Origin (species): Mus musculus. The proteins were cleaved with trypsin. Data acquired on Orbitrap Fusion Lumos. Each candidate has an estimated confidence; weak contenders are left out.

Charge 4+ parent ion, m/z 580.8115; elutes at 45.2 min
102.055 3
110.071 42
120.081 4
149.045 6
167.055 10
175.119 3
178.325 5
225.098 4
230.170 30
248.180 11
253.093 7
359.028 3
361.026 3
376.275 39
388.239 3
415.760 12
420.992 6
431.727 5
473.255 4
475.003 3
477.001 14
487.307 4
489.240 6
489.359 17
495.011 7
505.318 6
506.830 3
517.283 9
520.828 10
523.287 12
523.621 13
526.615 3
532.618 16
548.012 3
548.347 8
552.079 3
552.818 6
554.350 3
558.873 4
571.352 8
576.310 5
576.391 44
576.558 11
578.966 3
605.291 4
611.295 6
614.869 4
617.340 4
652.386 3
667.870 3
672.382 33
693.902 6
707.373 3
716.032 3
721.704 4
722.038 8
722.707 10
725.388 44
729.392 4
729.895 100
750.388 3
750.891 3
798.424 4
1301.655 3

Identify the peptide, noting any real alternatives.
{"[TMT6plex]-NEK[TMT6plex]PLTSDDHC[Methylthio]SLK[TMT6plex]": "almost certain"}

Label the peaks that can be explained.
376.28 = y1 | 489.36 = y2 | 576.39 = y3 | 725.39 = y4 | 431.73 = y5^2+ | 489.24 = y6^2+ | 495.01 = y13^4+ | 473.26 = b2 | 415.76 = b3^2+ | 520.83 = b5^2+ | 571.35 = b6^2+ | 614.87 = b7^2+ | 672.38 = b8^2+ | 729.90 = b9^2+ | 798.42 = b10^2+ | 532.62 = b10^3+ | 611.30 = b12^3+ | 707.37 = y4-H2O | 576.31 = p-H2O^4+ | 576.56 = p-NH3^4+ | 225.10 = DH-CO internal | 253.09 = DH internal | 487.31 = EK[TMT6plex] internal | 102.06 = Imm-E | 110.07 = Imm-H | 230.17 = cleaved tag